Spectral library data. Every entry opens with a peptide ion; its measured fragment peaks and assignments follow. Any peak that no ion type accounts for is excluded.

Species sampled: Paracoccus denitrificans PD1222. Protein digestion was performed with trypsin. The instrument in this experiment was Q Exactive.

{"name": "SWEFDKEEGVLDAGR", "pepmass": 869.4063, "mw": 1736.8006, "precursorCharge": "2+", "ions": [
  {"mz": 175.119, "intensity": 9, "annotation": "y(1)"},
  {"mz": 232.140, "intensity": 7, "annotation": "y(2)"},
  {"mz": 244.129, "intensity": 17, "annotation": "int. DK"},
  {"mz": 246.124, "intensity": 70, "annotation": "a(2)"},
  {"mz": 274.119, "intensity": 100, "annotation": "b(2)"},
  {"mz": 303.178, "intensity": 99, "annotation": "y(3)"},
  {"mz": 391.198, "intensity": 5, "annotation": "int. FDK"},
  {"mz": 403.162, "intensity": 50, "annotation": "b(3)"},
  {"mz": 418.205, "intensity": 18, "annotation": "y(4)"},
  {"mz": 531.288, "intensity": 26, "annotation": "y(5)"},
  {"mz": 537.281, "intensity": 17, "annotation": "y(10)^2"},
  {"mz": 665.249, "intensity": 7, "annotation": "b(5)"},
  {"mz": 668.327, "intensity": 22, "annotation": "y(12)^2"},
  {"mz": 687.380, "intensity": 51, "annotation": "y(7)"},
  {"mz": 723.851, "intensity": 20, "annotation": "y(13)-H2O^2"},
  {"mz": 732.852, "intensity": 41, "annotation": "y(13)^2"},
  {"mz": 816.424, "intensity": 53, "annotation": "y(8)"},
  {"mz": 860.407, "intensity": 9, "annotation": "prec-H2O^2"},
  {"mz": 904.385, "intensity": 6, "annotation": "b(7)-H2O"},
  {"mz": 922.392, "intensity": 17, "annotation": "b(7)"},
  {"mz": 945.464, "intensity": 74, "annotation": "y(9)"},
  {"mz": 1051.427, "intensity": 8, "annotation": "b(8)"},
  {"mz": 1073.566, "intensity": 50, "annotation": "y(10)"},
  {"mz": 1188.591, "intensity": 47, "annotation": "y(11)"},
  {"mz": 1335.662, "intensity": 40, "annotation": "y(12)"},
  {"mz": 1435.632, "intensity": 18, "annotation": "b(12)"},
  {"mz": 1464.682, "intensity": 32, "annotation": "y(13)"}
]}
Posterior probability: 99%

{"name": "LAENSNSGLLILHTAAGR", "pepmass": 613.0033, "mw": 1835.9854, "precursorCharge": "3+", "ions": [
  {"mz": 157.134, "intensity": 100, "annotation": "a(2)"},
  {"mz": 173.092, "intensity": 16, "annotation": "int. TA"},
  {"mz": 174.087, "intensity": 5, "annotation": "int. NS-CO"},
  {"mz": 175.120, "intensity": 8, "annotation": "y(1)"},
  {"mz": 185.129, "intensity": 93, "annotation": "b(2)"},
  {"mz": 199.181, "intensity": 5, "annotation": "int. LL-CO"},
  {"mz": 201.087, "intensity": 18, "annotation": "int. AE"},
  {"mz": 202.082, "intensity": 22, "annotation": "int. NS"},
  {"mz": 226.082, "intensity": 18, "annotation": "int. EN-H2O"},
  {"mz": 227.176, "intensity": 4, "annotation": "int. LL"},
  {"mz": 232.140, "intensity": 10, "annotation": "y(2)"},
  {"mz": 244.093, "intensity": 12, "annotation": "int. EN"},
  {"mz": 251.151, "intensity": 4, "annotation": "int. LH"},
  {"mz": 258.145, "intensity": 8, "annotation": "int. SGL"},
  {"mz": 259.104, "intensity": 7, "annotation": "int. NSG"},
  {"mz": 284.196, "intensity": 8, "annotation": "int. GLL"},
  {"mz": 297.660, "intensity": 8, "annotation": "y(6)-H2O^2"},
  {"mz": 303.177, "intensity": 13, "annotation": "y(3)"},
  {"mz": 306.664, "intensity": 16, "annotation": "y(6)^2"},
  {"mz": 314.171, "intensity": 12, "annotation": "b(3)"},
  {"mz": 315.130, "intensity": 6, "annotation": "int. AEN"},
  {"mz": 354.201, "intensity": 5, "annotation": "y(7)-H2O^2"},
  {"mz": 363.207, "intensity": 12, "annotation": "y(7)^2"},
  {"mz": 371.230, "intensity": 9, "annotation": "int. SGLL"},
  {"mz": 372.188, "intensity": 6, "annotation": "int. NSGL"},
  {"mz": 374.215, "intensity": 23, "annotation": "y(4)"},
  {"mz": 419.749, "intensity": 13, "annotation": "y(8)^2"},
  {"mz": 475.263, "intensity": 52, "annotation": "y(5)"},
  {"mz": 476.292, "intensity": 21, "annotation": "y(9)^2"},
  {"mz": 532.834, "intensity": 8, "annotation": "y(10)^2"},
  {"mz": 561.343, "intensity": 18, "annotation": "y(11)^2"},
  {"mz": 594.316, "intensity": 6, "annotation": "y(6)-H2O"},
  {"mz": 604.859, "intensity": 27, "annotation": "y(12)^2"},
  {"mz": 661.880, "intensity": 14, "annotation": "y(13)^2"},
  {"mz": 696.396, "intensity": 5, "annotation": "y(14)-H2O^2"},
  {"mz": 696.887, "intensity": 8, "annotation": "y(14)-NH3^2"},
  {"mz": 705.396, "intensity": 25, "annotation": "y(14)^2"},
  {"mz": 725.405, "intensity": 94, "annotation": "y(7)"},
  {"mz": 753.420, "intensity": 5, "annotation": "y(15)-H2O^2"},
  {"mz": 753.905, "intensity": 13, "annotation": "y(15)-NH3^2"},
  {"mz": 762.419, "intensity": 18, "annotation": "y(15)^2"},
  {"mz": 817.934, "intensity": 8, "annotation": "y(16)-H2O^2"},
  {"mz": 818.433, "intensity": 14, "annotation": "y(16)-NH3^2"},
  {"mz": 826.940, "intensity": 11, "annotation": "y(16)^2"},
  {"mz": 838.490, "intensity": 62, "annotation": "y(8)"},
  {"mz": 853.944, "intensity": 6, "annotation": "y(17)-NH3^2"},
  {"mz": 862.456, "intensity": 8, "annotation": "y(17)^2"},
  {"mz": 869.402, "intensity": 4, "annotation": "b(9)-NH3"},
  {"mz": 951.575, "intensity": 48, "annotation": "y(9)"},
  {"mz": 1064.658, "intensity": 9, "annotation": "y(10)"},
  {"mz": 1121.679, "intensity": 20, "annotation": "y(11)"},
  {"mz": 1208.711, "intensity": 13, "annotation": "y(12)"}
]}
Posterior probability: 99%

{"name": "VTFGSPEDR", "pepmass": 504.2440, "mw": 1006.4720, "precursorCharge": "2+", "ions": [
  {"mz": 70.066, "intensity": 22, "annotation": "immonium P"},
  {"mz": 72.082, "intensity": 100, "annotation": "immonium V"},
  {"mz": 74.061, "intensity": 9, "annotation": "immonium T"},
  {"mz": 102.056, "intensity": 5, "annotation": "immonium E"},
  {"mz": 112.087, "intensity": 6, "annotation": "immonium R-NH3"},
  {"mz": 120.081, "intensity": 74, "annotation": "immonium F"},
  {"mz": 145.061, "intensity": 4, "annotation": "int. GS"},
  {"mz": 158.092, "intensity": 4, "annotation": "y(1)-NH3"},
  {"mz": 173.129, "intensity": 68, "annotation": "a(2)"},
  {"mz": 175.119, "intensity": 43, "annotation": "y(1)"},
  {"mz": 177.102, "intensity": 3, "annotation": "int. FG-CO"},
  {"mz": 183.113, "intensity": 16, "annotation": "b(2)-H2O"},
  {"mz": 201.123, "intensity": 49, "annotation": "b(2)"},
  {"mz": 205.098, "intensity": 15, "annotation": "int. FG"},
  {"mz": 221.129, "intensity": 28, "annotation": "int. TF-CO"},
  {"mz": 249.125, "intensity": 3, "annotation": "int. TF"},
  {"mz": 258.625, "intensity": 3, "annotation": "y(4)^2"},
  {"mz": 290.147, "intensity": 13, "annotation": "y(2)"},
  {"mz": 292.130, "intensity": 3, "annotation": "int. FGS"},
  {"mz": 293.136, "intensity": 10, "annotation": "y(5)-H2O^2"},
  {"mz": 516.242, "intensity": 36, "annotation": "y(4)"},
  {"mz": 603.273, "intensity": 14, "annotation": "y(5)"},
  {"mz": 660.295, "intensity": 62, "annotation": "y(6)"},
  {"mz": 807.365, "intensity": 81, "annotation": "y(7)"},
  {"mz": 908.412, "intensity": 16, "annotation": "y(8)"}
]}
Posterior probability: 99%

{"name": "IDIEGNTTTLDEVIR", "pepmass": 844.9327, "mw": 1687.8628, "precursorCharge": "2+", "ions": [
  {"mz": 175.119, "intensity": 26, "annotation": "y(1)"},
  {"mz": 201.124, "intensity": 40, "annotation": "a(2)"},
  {"mz": 215.138, "intensity": 21, "annotation": "int. TL"},
  {"mz": 216.097, "intensity": 5, "annotation": "int. NT"},
  {"mz": 229.119, "intensity": 77, "annotation": "b(2)"},
  {"mz": 243.134, "intensity": 26, "annotation": "int. IE"},
  {"mz": 245.077, "intensity": 5, "annotation": "int. DE"},
  {"mz": 288.203, "intensity": 11, "annotation": "y(2)"},
  {"mz": 300.156, "intensity": 6, "annotation": "int. IEG"},
  {"mz": 314.208, "intensity": 3, "annotation": "a(3)"},
  {"mz": 330.167, "intensity": 3, "annotation": "int. TLD"},
  {"mz": 342.203, "intensity": 29, "annotation": "b(3)"},
  {"mz": 358.161, "intensity": 15, "annotation": "int. DIE"},
  {"mz": 387.272, "intensity": 6, "annotation": "y(3)"},
  {"mz": 415.185, "intensity": 11, "annotation": "int. DIEG"},
  {"mz": 443.252, "intensity": 4, "annotation": "a(4)"},
  {"mz": 471.246, "intensity": 6, "annotation": "b(4)"},
  {"mz": 516.311, "intensity": 26, "annotation": "y(4)"},
  {"mz": 631.343, "intensity": 26, "annotation": "y(5)"},
  {"mz": 744.430, "intensity": 25, "annotation": "y(6)"},
  {"mz": 946.521, "intensity": 54, "annotation": "y(8)"},
  {"mz": 1029.553, "intensity": 4, "annotation": "y(9)-H2O"},
  {"mz": 1047.568, "intensity": 54, "annotation": "y(9)"},
  {"mz": 1144.591, "intensity": 12, "annotation": "y(10)-NH3"},
  {"mz": 1161.615, "intensity": 27, "annotation": "y(10)"},
  {"mz": 1201.614, "intensity": 20, "annotation": "y(11)-NH3"},
  {"mz": 1218.631, "intensity": 100, "annotation": "y(11)"},
  {"mz": 1329.673, "intensity": 12, "annotation": "y(12)-H2O"},
  {"mz": 1330.658, "intensity": 14, "annotation": "y(12)-NH3"},
  {"mz": 1347.673, "intensity": 54, "annotation": "y(12)"}
]}
Posterior probability: 90%

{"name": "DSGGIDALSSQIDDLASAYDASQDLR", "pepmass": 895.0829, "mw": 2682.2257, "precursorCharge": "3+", "ions": [
  {"mz": 201.123, "intensity": 10, "annotation": "int. LS"},
  {"mz": 229.119, "intensity": 10, "annotation": "int. ID"},
  {"mz": 288.203, "intensity": 57, "annotation": "y(2)"},
  {"mz": 300.155, "intensity": 8, "annotation": "int. IDA"},
  {"mz": 317.110, "intensity": 8, "annotation": "b(4)"},
  {"mz": 343.163, "intensity": 9, "annotation": "int. GGID"},
  {"mz": 344.145, "intensity": 24, "annotation": "int. IDD"},
  {"mz": 402.200, "intensity": 9, "annotation": "a(5)"},
  {"mz": 430.195, "intensity": 11, "annotation": "b(5)"},
  {"mz": 531.294, "intensity": 7, "annotation": "y(4)"},
  {"mz": 616.257, "intensity": 23, "annotation": "b(7)"},
  {"mz": 618.321, "intensity": 38, "annotation": "y(5)"},
  {"mz": 689.358, "intensity": 60, "annotation": "y(6)"},
  {"mz": 711.324, "intensity": 10, "annotation": "b(8)-H2O"},
  {"mz": 729.342, "intensity": 36, "annotation": "b(8)"},
  {"mz": 804.383, "intensity": 54, "annotation": "y(7)"},
  {"mz": 816.370, "intensity": 12, "annotation": "b(9)"},
  {"mz": 967.450, "intensity": 100, "annotation": "y(8)"},
  {"mz": 1013.464, "intensity": 13, "annotation": "b(11)-H2O"},
  {"mz": 1031.470, "intensity": 15, "annotation": "b(11)"},
  {"mz": 1038.484, "intensity": 46, "annotation": "y(9)"},
  {"mz": 1125.517, "intensity": 90, "annotation": "y(10)"},
  {"mz": 1196.560, "intensity": 37, "annotation": "y(11)"},
  {"mz": 1374.600, "intensity": 54, "annotation": "b(14)"}
]}
Posterior probability: 99%